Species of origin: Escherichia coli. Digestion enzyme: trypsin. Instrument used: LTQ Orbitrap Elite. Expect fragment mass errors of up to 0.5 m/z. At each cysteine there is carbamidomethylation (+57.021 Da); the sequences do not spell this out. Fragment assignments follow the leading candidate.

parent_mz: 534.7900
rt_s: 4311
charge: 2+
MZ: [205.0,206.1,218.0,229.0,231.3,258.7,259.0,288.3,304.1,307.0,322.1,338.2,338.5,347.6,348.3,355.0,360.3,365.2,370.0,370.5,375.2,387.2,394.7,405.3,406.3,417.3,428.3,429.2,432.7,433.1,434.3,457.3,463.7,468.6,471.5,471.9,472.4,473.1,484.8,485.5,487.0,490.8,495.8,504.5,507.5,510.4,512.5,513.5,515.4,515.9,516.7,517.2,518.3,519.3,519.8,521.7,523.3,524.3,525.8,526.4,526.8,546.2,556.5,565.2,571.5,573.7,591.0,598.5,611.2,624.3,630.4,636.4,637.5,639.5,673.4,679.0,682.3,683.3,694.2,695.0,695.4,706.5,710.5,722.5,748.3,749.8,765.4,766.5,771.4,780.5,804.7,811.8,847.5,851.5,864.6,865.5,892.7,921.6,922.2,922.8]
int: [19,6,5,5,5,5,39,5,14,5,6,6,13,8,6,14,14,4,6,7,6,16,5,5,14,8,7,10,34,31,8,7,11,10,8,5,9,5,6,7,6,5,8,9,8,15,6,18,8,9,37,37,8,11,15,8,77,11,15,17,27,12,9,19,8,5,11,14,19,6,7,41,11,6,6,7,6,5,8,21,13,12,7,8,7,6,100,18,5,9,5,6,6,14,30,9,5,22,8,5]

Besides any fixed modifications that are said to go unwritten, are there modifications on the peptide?
No reportable modification.

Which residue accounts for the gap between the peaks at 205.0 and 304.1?
A residue mass of 99.1, that of valine (V), matches the observed gap of 99.1.

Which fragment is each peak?
b2 at 205.0, b3 at 304.1, y4 at 360.3, a4 at 405.3, y8(2+) at 432.7, y5 at 523.3, y5 isotope at 524.3, p-H2O(2+) at 525.8, y6 at 636.4, y6 isotope at 637.5, y7 at 765.4, y7 isotope at 766.5, b7 at 780.5, y8-NH3 at 847.5, b8 at 851.5, y8 at 864.6, y8 isotope at 865.5, y9 at 921.6

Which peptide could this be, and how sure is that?
FGVEIYAAAK
Estimated probability: 99%

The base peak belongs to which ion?
The signal at m/z 765.4 is annotated y7: the last 7 residues (EIYAAAK), charge 1+.